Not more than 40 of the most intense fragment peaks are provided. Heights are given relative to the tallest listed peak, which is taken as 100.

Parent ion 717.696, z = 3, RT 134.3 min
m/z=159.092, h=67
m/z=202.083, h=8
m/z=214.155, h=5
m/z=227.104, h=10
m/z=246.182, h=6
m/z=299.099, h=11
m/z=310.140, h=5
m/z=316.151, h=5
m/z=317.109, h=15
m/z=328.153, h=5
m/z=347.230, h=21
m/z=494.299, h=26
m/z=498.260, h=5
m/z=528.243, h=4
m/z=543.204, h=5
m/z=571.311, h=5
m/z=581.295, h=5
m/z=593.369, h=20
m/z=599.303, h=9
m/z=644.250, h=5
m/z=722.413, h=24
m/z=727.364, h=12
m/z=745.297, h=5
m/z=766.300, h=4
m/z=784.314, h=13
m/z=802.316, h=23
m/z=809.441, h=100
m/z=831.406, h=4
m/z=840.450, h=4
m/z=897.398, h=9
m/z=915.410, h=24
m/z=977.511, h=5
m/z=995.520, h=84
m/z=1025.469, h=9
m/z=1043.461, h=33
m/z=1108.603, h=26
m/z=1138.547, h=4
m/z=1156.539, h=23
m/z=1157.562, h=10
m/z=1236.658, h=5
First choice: GGSDPETTGIQIWSEVFTVK
Estimated probability: 99%
Modifications: none
Molecular formula: C96H147N23O33
Monoisotopic mass: 2150.0532 Da
Explained intensity: 92%
Protein: Atlastin-3 (Atl3, Q91YH5)
Location: 110-129
Ion assignments: y7 809.44, y8 995.52, imm. W 159.09, b11 1043.46, y9 1108.60, y4 494.30, b10 915.41, y6 722.41, b12 1156.54, b9 802.32, y3 347.23, y5 593.37, b4 317.11, b9-H2O 784.31, b4-H2O 299.10, internal PE 227.10, b10-H2O 897.40, b11-H2O 1025.47, internal PETTGI 599.30, b3 202.08, y2 246.18, b8 745.30, internal SEV 316.15, b7 644.25, internal PET 328.15, internal PET-H2O 310.14, y8++ 498.26, y8-H2O 977.51, b6 543.20, y10 1236.66, b12-H2O 1138.55

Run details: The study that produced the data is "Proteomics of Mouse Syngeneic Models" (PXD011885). The biological material was derived from Mus musculus. Conditions of this sample: strain: A20; tumor type: B cell lymphoma; extract: membrane-enriched fraction. The protease here was trypsin. Recorded with HCD fragmentation (instrument: Q Exactive).